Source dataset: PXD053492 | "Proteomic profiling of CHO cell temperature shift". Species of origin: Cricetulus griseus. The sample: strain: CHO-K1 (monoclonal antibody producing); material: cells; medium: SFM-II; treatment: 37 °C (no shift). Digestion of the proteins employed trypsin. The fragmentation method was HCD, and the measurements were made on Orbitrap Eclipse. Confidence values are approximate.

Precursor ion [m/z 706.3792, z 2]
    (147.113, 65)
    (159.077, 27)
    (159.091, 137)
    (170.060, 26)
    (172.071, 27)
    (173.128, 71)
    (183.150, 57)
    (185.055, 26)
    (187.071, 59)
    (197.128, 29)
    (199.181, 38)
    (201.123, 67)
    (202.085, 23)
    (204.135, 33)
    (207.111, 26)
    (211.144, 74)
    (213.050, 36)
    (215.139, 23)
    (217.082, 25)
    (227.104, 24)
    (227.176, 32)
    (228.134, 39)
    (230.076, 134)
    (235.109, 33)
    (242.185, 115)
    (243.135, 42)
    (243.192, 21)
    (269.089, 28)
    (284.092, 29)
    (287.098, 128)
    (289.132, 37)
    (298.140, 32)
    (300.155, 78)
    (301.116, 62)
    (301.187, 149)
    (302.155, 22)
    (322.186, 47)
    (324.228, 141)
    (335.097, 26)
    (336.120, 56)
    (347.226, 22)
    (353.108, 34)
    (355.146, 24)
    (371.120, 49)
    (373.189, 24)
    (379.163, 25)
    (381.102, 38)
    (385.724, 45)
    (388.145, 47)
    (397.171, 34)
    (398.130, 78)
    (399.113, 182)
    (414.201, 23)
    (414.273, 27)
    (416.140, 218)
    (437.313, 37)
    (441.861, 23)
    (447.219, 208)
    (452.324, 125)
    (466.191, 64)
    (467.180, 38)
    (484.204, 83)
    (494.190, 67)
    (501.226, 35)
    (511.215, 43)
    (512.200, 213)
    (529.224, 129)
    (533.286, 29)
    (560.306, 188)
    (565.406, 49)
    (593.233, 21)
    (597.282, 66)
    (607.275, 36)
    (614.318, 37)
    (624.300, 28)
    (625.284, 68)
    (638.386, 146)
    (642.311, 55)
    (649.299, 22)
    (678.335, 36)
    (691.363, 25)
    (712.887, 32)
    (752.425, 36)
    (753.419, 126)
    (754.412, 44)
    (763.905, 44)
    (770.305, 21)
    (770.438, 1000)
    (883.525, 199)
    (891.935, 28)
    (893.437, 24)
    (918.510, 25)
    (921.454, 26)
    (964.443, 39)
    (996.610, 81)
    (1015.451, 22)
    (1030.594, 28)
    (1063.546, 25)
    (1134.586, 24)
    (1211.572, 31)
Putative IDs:
#1 DNGELLPILKGEN (prob. 90%)
Mods: none
Molecular formula: C61H102N16O22
Monoisotopic mass: 1410.7355 Da
Error: +5.9 ppm
Share of listed intensity explained: 65%
Bonds covered: 7 of 12
Protein: Glutaredoxin-3 (Glrx3, A0A8C2MFP7)
Position in protein: 325-337
Taxon: Cricetulus griseus
Order not fixed by the main ion series: D1-N2, P7-I8, K10-N13
Assignments:
mz,ion
447.219,y4
560.306,y5 +L
770.438,y7 +PI
385.724,y7²⁺
883.525,y8 +L
996.610,y9 +L
230.076,b2 +DN
287.098,b3 +G
416.140,b4 +E
529.224,b5 +L
642.311,b6 +L
301.116,y3-H2O
752.425,y7-H2O
753.419,y7-NH3
213.050,b2-NH3
269.089,b3-H2O
398.130,b4-H2O
399.113,b4-NH3
511.215,b5-H2O
512.200,b5-NH3
624.300,b6-H2O
625.284,b6-NH3
202.085,a2
388.145,a4
614.318,a6
159.077,int GE-CO
172.071,int NG
183.150,int LP-CO
187.071,int GE
199.181,int LL-CO
211.144,int LP
215.139,int EL-CO
227.176,int LL
242.185,int LK
243.135,int EL
300.155,int GEL
324.228,int LLP
437.313,int LLPI
452.324,int PILK
638.386,int PILKGE